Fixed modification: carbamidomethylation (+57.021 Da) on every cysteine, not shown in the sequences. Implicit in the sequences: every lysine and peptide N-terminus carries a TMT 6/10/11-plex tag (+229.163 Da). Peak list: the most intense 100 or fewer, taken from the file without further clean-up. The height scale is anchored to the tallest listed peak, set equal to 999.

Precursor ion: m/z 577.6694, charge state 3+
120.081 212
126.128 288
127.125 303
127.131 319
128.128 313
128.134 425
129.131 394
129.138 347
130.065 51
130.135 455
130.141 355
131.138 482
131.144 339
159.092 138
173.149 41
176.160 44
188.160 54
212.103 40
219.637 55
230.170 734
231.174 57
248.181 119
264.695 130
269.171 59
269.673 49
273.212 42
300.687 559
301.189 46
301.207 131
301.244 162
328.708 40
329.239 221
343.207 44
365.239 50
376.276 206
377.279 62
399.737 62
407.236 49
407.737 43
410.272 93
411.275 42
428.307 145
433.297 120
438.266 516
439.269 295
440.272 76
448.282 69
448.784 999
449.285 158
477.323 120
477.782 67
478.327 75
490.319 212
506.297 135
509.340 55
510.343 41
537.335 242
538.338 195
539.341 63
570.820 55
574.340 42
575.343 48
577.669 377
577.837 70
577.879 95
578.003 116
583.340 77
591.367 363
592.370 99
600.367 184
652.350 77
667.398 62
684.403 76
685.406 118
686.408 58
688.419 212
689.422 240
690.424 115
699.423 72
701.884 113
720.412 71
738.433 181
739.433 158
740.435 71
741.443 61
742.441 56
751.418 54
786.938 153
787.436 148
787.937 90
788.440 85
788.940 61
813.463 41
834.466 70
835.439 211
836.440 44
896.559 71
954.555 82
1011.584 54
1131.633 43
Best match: RVDPTVGWTGGK
Chance of being right: 99%
Not ruled out: nothing close
Modifications: only the fixed ones; Calculated monoisotopic mass: 1729.9881 Da; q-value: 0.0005; Observed mass: 1729.986 Da
Labelled peaks: 376.28 -> y1 +K | 433.30 -> y2 +G | 490.32 -> y3 +G | 591.37 -> y4 +T | 834.47 -> y6 +GW | 1131.63 -> y9 +PTV | 600.37 -> b3 +RVD | 300.69 -> b3++ | 399.74 -> b5++ +PT | 954.56 -> b7 +VG | 477.78 -> b7++ | 570.82 -> b8++ +W | 574.34 -> y4-NH3 | 583.34 -> b3-NH3 | 577.67 -> precursor+++ | 159.09 -> imm. W | 230.17 -> tag ion | 126.13 -> tag reporter | 127.13 -> tag reporter | 127.13 -> tag reporter | 128.13 -> tag reporter | 128.13 -> tag reporter | 129.13 -> tag reporter | 129.14 -> tag reporter | 130.14 -> tag reporter | 130.14 -> tag reporter | 131.14 -> tag reporter | 131.14 -> tag reporter | 231.17 -> tag ion 13C | 301.19 -> b3++ 13C | 377.28 -> y1 13C | 578.00 -> precursor+++ 13C | 592.37 -> y4 13C

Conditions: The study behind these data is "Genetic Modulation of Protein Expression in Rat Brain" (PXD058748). The sample comes from Rattus norvegicus. The sample: material: whole brain. Proteolytic enzyme: trypsin. Instrument = Orbitrap Fusion; fragmentation = HCD.